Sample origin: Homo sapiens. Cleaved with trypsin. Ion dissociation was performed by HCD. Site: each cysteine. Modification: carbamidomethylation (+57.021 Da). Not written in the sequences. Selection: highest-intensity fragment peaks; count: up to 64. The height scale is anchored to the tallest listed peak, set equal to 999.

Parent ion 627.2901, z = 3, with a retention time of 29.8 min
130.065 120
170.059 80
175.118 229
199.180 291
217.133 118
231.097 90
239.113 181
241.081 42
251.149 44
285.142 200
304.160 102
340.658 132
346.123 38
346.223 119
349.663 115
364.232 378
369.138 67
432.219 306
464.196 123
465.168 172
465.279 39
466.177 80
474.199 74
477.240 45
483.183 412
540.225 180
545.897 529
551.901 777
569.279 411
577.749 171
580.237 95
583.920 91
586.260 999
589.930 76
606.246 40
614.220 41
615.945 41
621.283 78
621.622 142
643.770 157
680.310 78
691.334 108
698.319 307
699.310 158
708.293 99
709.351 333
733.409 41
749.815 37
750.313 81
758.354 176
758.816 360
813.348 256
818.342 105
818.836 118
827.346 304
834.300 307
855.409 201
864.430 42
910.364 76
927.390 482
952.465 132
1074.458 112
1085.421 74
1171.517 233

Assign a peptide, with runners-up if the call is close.
LIHTEDPFNDEHQER
Estimated probability: 99%
Next best: none

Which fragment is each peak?
175.12 [y1]; 199.18 [a2]; 231.10 [int. TE]; 239.11 [int. HT]; 251.15 [int. IH]; 285.14 [y4²⁺]; 304.16 [y2]; 340.66 [y5-H2O²⁺]; 346.12 [int. TED]; 346.22 [b3-H2O]; 349.66 [y5²⁺]; 364.23 [b3]; 432.22 [y3]; 464.20 [y7²⁺]; 465.28 [b4]; 474.20 [int. DPFN]; 477.24 [b8²⁺]; 483.18 [int. HTED]; 551.90 [y13³⁺]; 569.28 [y4]; 577.75 [y9-NH3²⁺]; 586.26 [y9²⁺]; 621.28 [precursor-H2O³⁺]; 621.62 [precursor-H2O³⁺ 13C]; 643.77 [y10²⁺]; 680.31 [y5-H2O]; 691.33 [b6-H2O]; 698.32 [y5]; 708.29 [y11²⁺]; 709.35 [b6]; 749.82 [y12-H2O²⁺]; 758.82 [y12²⁺]; 813.35 [y6]; 818.34 [y13-H2O²⁺]; 818.84 [y13-NH3²⁺]; 827.35 [y13²⁺]; 910.36 [y7-NH3]; 927.39 [y7]; 1074.46 [y8]; 1171.52 [y9]